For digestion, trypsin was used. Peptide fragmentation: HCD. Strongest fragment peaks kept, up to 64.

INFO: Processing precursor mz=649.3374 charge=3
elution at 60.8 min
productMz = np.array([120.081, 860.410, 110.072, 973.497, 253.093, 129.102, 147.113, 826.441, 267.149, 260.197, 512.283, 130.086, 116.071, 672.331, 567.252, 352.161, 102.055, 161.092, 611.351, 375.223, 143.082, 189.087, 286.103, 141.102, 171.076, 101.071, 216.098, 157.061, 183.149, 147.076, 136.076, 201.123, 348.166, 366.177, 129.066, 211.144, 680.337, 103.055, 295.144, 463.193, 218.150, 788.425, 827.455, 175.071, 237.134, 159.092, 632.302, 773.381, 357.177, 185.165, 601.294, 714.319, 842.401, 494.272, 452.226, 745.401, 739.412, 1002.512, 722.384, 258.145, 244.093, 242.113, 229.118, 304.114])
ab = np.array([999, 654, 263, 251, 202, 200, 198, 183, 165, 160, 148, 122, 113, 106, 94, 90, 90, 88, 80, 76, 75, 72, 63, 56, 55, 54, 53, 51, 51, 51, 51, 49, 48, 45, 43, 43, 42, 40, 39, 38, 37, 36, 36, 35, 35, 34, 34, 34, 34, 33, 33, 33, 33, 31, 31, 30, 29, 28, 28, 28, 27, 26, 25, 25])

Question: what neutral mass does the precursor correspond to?
1944.990 Da; that is (m/z − 1.00728) times 3.

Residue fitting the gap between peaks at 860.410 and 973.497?
gap=113.087; residue=leucine or isoleucine (L/I); residue mass=113.084

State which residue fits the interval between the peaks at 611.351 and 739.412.
The residue matching the gap of 128.061 is glutamine (Q), residue mass 128.059.

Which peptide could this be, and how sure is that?
1. STATRDLDLFSQVHDLK - secure

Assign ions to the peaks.
ion	m/z
imm(F)	120.081
b8	860.410
imm(H)	110.072
b9	973.497
HD internal	253.093
y1-H2O	129.102
y1	147.113
y7	826.441
y2	260.197
y4	512.283
y1-NH3	130.086
VHD internal	352.161
a2	161.092
y5	611.351
y3	375.223
b2	189.087
b2-H2O	171.076
imm(Q)	101.071
SQ internal	216.098
DL-CO internal	201.123
HDL internal	366.177
VH internal	237.134
b6	632.302
b8-H2O	842.401
y4-H2O	494.272
SQVH internal	452.226
y6	739.412
y6-NH3	722.384
b3-H2O	242.113
DL internal	229.118